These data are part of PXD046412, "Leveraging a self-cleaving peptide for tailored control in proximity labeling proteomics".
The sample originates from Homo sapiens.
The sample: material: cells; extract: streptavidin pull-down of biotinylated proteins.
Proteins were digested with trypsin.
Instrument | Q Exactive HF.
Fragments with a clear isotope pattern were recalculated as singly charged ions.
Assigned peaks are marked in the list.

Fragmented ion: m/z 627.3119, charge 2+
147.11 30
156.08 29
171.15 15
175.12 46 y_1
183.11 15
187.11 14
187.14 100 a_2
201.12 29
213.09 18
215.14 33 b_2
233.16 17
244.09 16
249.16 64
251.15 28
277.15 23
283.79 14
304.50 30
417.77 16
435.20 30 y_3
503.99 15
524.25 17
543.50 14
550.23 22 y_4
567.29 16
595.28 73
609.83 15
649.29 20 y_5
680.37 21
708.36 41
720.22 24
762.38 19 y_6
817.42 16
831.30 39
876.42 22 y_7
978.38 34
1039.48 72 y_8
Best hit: TIYNLVDMER [confident, 99%]
Modifications: none; Error: -2.3 ppm; Taxon: Homo sapiens; Measured neutral mass: 1252.609 Da; Residues whose order the peaks leave open: T1-I2, M8-E9